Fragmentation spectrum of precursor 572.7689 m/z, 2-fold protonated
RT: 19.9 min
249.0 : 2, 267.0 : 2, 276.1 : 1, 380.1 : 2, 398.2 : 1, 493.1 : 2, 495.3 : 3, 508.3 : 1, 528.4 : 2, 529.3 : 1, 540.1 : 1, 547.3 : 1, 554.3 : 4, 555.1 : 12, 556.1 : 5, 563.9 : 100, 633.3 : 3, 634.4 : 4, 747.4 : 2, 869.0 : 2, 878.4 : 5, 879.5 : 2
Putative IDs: {"EHMLSAAEEK": "99%"}
Molecular formula: C47H77N13O18S
Cleavages seen: 4 of 9
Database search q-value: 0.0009
Residues the ladder does not order: E1-H2, S5-E8, E9-K10
Fragment assignments:
- 249.0: b2-18
- 276.1: y2
- 380.1: b3-18
- 563.9: precursor-18^2
- 634.4: y6
- 747.4: y7
- 878.4: y8
- 879.5: y8 M+1

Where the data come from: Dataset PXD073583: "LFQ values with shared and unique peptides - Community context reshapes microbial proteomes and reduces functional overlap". Experimental condition: medium: YCFA medium. The proteins had been digested by trypsin. Precursors were fragmented using CID. Low-resolution MS/MS; allow 0.5 m/z on fragment masses.